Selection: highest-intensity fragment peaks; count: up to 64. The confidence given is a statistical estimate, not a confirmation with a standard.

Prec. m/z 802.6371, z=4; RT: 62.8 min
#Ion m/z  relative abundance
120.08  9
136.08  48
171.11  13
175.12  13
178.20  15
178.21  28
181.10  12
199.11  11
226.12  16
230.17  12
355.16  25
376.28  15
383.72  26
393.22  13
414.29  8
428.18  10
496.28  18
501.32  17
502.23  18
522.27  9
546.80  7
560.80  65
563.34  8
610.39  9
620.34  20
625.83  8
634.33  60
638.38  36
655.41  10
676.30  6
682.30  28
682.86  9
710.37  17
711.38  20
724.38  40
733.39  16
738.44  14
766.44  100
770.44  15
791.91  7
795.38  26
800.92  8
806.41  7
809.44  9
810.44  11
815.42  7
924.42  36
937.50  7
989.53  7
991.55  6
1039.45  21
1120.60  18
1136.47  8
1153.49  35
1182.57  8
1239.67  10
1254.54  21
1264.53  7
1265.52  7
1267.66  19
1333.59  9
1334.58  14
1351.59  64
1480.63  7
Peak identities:
* 175.12 = y1
* 393.22 = y3
* 522.27 = y4
* 682.30 = y5
* 795.38 = y6
* 924.42 = y7
* 1039.45 = y8
* 1153.49 = y9
* 1254.54 = y10
* 1351.59 = y11
* 676.30 = y11^2
* 1480.63 = y12
* 414.29 = b2
* 501.32 = b3
* 638.38 = b4
* 766.44 = b5
* 383.72 = b5^2
* 991.55 = b7
* 496.28 = b7^2
* 1120.60 = b8
* 560.80 = b8^2
* 1267.66 = b9
* 634.33 = b9^2
* 682.86 = b10^2
* 733.39 = b11^2
* 1136.47 = y9-NH3
* 1333.59 = y11-H2O
* 1334.58 = y11-NH3
* 625.83 = b9-NH3^2
* 724.38 = b11-H2O^2
* 610.39 = a4
* 738.44 = a5
* 1239.67 = a9
* 171.11 = internal-PT-CO
* 181.10 = internal-PT-H2O
* 199.11 = internal-PT
* 226.12 = internal-QP
* 355.16 = internal-PQE
* 428.18 = internal-PTND
* 502.23 = internal-PQEF
* 120.08 = imm. F
* 136.08 = imm. Y
* 230.17 = intact tag
Sequence: [+229.1629]-ALSHQPQEFPTYVEPTNDEIC[+57.0215]EAFR
Est. probability: 99%
Elemental formula: C139[13C]4H212N35[15N]O46S | Monoisotopic mass: 3206.5182 Da | Mass error: +0.4 ppm | Backbone bonds with an ion: 20 of 24 | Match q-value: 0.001 | Protein match: Vitamin D-binding protein (Gc, P21614) | Location: 125-149 | Taxon: Mus musculus | Measured neutral mass: 3206.519 Da | Termini: one end was not made by the enzyme

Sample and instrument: The sample originates from Mus musculus. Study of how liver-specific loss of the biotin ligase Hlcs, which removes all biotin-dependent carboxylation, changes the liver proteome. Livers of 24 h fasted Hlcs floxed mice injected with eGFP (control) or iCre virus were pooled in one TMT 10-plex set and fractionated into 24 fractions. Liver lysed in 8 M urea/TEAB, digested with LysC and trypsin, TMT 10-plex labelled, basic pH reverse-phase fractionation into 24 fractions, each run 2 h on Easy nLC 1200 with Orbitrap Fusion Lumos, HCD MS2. Digested with trypsin. Instrument: Orbitrap Fusion Lumos; fragmentation: HCD.